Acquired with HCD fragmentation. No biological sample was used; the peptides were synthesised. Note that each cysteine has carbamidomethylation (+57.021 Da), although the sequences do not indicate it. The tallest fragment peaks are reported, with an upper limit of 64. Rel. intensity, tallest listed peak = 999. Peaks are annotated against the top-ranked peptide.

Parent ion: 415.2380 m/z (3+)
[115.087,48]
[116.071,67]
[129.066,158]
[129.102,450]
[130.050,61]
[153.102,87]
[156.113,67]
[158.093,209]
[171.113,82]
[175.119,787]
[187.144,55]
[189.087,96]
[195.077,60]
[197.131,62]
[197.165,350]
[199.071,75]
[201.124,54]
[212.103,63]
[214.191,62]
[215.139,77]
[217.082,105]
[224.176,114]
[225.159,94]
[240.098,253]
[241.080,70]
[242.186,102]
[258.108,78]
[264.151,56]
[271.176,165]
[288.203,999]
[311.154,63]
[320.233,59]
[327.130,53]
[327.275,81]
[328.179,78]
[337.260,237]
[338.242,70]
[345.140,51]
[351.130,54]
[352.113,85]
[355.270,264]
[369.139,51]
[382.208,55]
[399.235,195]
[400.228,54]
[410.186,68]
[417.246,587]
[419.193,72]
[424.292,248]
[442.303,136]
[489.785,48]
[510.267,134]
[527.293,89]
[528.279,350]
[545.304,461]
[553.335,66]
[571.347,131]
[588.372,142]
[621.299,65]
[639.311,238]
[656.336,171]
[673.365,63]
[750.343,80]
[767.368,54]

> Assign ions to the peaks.
175.12 = y1 +R | 288.20 = y2 +L | 417.25 = y3 +E | 545.30 = y4 +Q | 673.37 = y5 +Q | 242.19 = b2 +KL | 355.27 = b3 +L | 442.30 = b4 +S | 571.35 = b5 +E | 158.09 = y1-NH3 | 271.18 = y2-NH3 | 399.24 = y3-H2O | 527.29 = y4-H2O | 528.28 = y4-NH3 | 264.15 = y4-H2O++ | 656.34 = y5-NH3 | 328.18 = y5-H2O++ | 224.18 = b2-H2O | 225.16 = b2-NH3 | 337.26 = b3-H2O | 338.24 = b3-NH3 | 424.29 = b4-H2O | 553.34 = b5-H2O | 214.19 = a2 | 327.28 = a3 | 189.09 = internal-SE-CO | 199.07 = internal-SE-H2O | 201.12 = internal-LS | 217.08 = internal-SE | 240.10 = internal-EQ-H2O | 258.11 = internal-EQ | 327.13 = internal-SEQ-H2O | 345.14 = internal-SEQ

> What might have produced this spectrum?
KLLSEQQELR [0.99]

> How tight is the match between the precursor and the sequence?
Taking 415.2383 as the calculated m/z, the error equals -0.8 ppm.

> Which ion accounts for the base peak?
Peak m/z 288.203 -> y2: the last 2 residues (LR), charge 1+.

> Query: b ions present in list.
b2, b3, b4 and b5.

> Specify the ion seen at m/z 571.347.
m/z 571.347, ion b5, the first 5 residues (KLLSE), charge 1+.